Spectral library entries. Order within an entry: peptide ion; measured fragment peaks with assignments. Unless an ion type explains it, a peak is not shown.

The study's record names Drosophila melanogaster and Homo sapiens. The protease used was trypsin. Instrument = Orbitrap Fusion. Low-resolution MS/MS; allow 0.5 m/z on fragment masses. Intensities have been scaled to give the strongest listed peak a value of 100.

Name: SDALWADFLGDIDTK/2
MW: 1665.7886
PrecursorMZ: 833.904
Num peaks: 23
120.06 9 imm(F)
159.03 21 imm(W)
185.04 13 b2-18
203.05 18 b2
248.05 14 y2
274.07 100 b3
359.13 17 a4
363.11 11 y3
387.10 27 b4
476.21 17 y4
545.14 10 a5
573.12 20 b5
644.17 9 b6
648.17 40 y6
649.17 9 y6 13C
761.25 17 y7
908.35 22 y8
1023.30 38 y9
1024.41 15 y9 13C
1094.36 67 y10
1095.39 29 y10 13C
1280.43 22 y11
1281.38 10 y11 13C
Certainty: secure

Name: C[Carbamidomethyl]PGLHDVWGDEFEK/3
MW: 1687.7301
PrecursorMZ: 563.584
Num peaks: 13
120.08 65 imm(F)
133.05 54 a1
147.12 100 y1
159.04 45 imm(W)
340.65 58 b6(2+)
423.07 28 y3
505.27 27 y8(2+)
680.22 27 b6
724.14 51 y6
910.24 44 y7
911.19 28 y7 13C
1009.39 39 y8
1010.34 21 y8 13C
Certainty: secure

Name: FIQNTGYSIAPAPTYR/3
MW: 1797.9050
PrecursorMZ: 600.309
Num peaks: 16
120.08 24 imm(F)
136.09 18 imm(Y)
175.15 17 y1
233.17 14 a2
268.48 8 y4(2+)
352.61 20 y6(2+)
447.27 10 b8-18(2+)
536.27 31 y4
604.28 10 b5
607.22 12 y5
661.20 14 b6
704.29 100 y6
705.30 31 y6 13C
775.37 21 y7
893.33 16 b8-18
911.32 9 b8
Certainty: secure

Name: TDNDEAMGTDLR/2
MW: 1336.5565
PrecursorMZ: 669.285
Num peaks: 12
175.10 37 y1
217.10 37 b2
288.13 100 y2
561.20 96 y5
660.01 50 parent-18(2+)
692.21 83 y6
693.15 26 y6 13C
763.24 82 y7
764.21 31 y7 13C
892.27 40 y8
1007.30 26 y9
1121.31 26 y10
Certainty: secure

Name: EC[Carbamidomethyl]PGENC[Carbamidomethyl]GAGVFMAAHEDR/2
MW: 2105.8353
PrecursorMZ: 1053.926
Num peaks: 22
175.06 11 y1
290.14 17 y2
419.16 9 y3
444.06 3 b4
556.20 14 y4
557.11 4 y4 13C
627.24 13 y5
628.24 4 y5 13C
669.09 3 b6-18
698.25 14 y6
767.88 3 y14(2+)
829.23 12 b7-18 or y7
861.05 3 y16(2+)
909.50 100 y17(2+) or b17(2+)
976.33 21 y8
977.34 13 y8 13C
989.47 8 y18(2+)
1045.10 22 parent-18(2+)
1045.85 10 parent-17(2+)
1075.36 4 y9
1132.38 14 y10
1133.40 10 y10 13C
Certainty: secure